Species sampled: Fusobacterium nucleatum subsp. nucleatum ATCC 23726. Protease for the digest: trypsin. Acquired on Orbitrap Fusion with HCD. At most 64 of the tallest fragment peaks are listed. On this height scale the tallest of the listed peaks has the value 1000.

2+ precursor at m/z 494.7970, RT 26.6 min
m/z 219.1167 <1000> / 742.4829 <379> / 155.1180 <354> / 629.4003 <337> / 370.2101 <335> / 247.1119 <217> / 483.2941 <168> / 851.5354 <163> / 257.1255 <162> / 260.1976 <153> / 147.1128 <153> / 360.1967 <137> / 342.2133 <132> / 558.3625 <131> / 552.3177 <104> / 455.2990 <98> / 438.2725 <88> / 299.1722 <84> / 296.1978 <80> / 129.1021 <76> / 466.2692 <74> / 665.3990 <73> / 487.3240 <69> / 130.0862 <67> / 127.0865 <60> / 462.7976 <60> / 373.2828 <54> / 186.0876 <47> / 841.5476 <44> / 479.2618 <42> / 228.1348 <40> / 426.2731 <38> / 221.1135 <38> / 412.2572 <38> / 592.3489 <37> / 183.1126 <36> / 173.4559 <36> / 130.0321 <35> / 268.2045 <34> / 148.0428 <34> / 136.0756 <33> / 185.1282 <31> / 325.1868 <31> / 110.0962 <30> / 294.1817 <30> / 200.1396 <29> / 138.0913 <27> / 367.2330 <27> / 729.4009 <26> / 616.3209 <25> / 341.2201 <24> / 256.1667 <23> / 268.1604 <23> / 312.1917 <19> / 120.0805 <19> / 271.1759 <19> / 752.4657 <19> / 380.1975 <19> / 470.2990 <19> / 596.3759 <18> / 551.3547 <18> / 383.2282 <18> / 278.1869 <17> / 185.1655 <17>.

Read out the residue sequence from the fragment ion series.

The precursor is at m/z 494.7970, its charge is 2+, and its neutral mass is 987.579 Da.

Here is the y series, read from the C-terminus and starting from water plus a proton (19.018):
y1 147.1128: +128.0950 = K
y2 260.1976: +113.0848 = L/I
y3 373.2828: +113.0852 = L/I
y4 487.3240: +114.0412 = N
y5 558.3625: +71.0385 = A
y6 629.4003: +71.0378 = A
y7 742.4829: +113.0826 = L/I
y8 841.5476: +99.0647 = V
Mass difference, last y ion to MH+: 147.04 = M(+15.99)

Starting from a proton (1.007), the b series reads from the N-terminus:
b2 247.1119: +246.1046 = a gap that may be M(+15.99) + V (this step gives no order)
b3 360.1967: +113.0848 = L/I
b 616.3209: +256.1242 = perhaps Q + Q
b 729.4009: +113.0800 = L/I
Whole peptide (MH+, less water) minus the last b ion: 241.18 = a gap that may be K + L/I (this step gives no order)

The peptide that matches is M[Oxidation]VIAANIIK, with a calculated mass of 987.579 Da. Caveat: nothing in these steps tells L from I.

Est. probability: 99%
Labelled peaks: y(1) 147.1128 | y(2) 260.1976 | y(3) 373.2828 | y(4) 487.3240 | y(5) 558.3625 | y(6) 629.4003 | y(7) 742.4829 | y(8) 841.5476 | b(2) 247.1119 | b(3) 360.1967 | b(6) 616.3209 | b(7) 729.4009 | y(1)-H2O 129.1021 | y(1)-NH3 130.0862 | y(4)-NH3 470.2990 | y(5)-NH3^2+ 271.1759 | b(2)-CH4SO 183.1126 | b(3)-CH4SO 296.1978 | b(4)-CH4SO 367.2330 | b(5)-CH4SO 438.2725 | b(6)-CH4SO 552.3177 | b(7)-CH4SO 665.3990 | a(2) 219.1167 | p-CH4SO^2+ 462.7976 | internal-IA 185.1282 | internal-AN 186.0876 | internal-NI-CO 200.1396 | internal-NI 228.1348 | internal-IAA 256.1667 | internal-AAN 257.1255 | internal-ANI 299.1722 | internal-NII 341.2201 | internal-IAAN 370.2101 | internal-ANII 412.2572